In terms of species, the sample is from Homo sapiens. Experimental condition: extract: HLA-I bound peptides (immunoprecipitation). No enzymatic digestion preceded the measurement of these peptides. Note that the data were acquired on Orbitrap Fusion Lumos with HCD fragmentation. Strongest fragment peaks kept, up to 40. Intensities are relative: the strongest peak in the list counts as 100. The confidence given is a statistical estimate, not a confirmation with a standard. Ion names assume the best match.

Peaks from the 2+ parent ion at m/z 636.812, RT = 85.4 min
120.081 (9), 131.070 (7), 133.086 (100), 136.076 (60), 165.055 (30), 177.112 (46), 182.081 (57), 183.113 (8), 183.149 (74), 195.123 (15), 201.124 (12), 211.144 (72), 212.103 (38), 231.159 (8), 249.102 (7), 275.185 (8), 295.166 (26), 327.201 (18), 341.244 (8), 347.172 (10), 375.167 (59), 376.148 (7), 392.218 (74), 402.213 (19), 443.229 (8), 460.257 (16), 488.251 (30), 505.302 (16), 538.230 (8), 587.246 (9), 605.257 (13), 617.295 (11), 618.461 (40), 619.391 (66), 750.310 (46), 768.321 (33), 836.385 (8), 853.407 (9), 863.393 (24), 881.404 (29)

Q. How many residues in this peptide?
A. Residues: 10.

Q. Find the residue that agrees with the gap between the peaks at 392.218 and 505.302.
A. The separation is 113.084, consistent with leucine or isoleucine (L/I) at residue mass 113.084.

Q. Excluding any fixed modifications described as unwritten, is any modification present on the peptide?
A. No reportable modification.

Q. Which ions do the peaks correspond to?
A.
- y1, 182.081
- y2, 295.166
- y3, 392.218
- y4, 505.302
- b5, 605.257
- b6, 768.321
- b7, 881.404
- b3-H2O, 376.148
- b5-H2O, 587.246
- b6-H2O, 750.310
- b7-H2O, 863.393
- a7, 853.407
- internal-YPN, 375.167
- internal-PNYL, 488.251
- internal-YPNY, 538.230
- immonium Y, 136.076

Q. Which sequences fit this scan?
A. ETYPNYLPLY [secure]

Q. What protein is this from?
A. Tripeptidyl-peptidase 2 (TPP2, P29144), residues 1047 to 1056.

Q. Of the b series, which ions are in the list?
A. b5, b6 and b7.

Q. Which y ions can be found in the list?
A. y1, y2, y3 and y4.

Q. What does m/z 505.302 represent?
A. m/z 505.302 is y4: the last 4 residues (LPLY), charge 1+.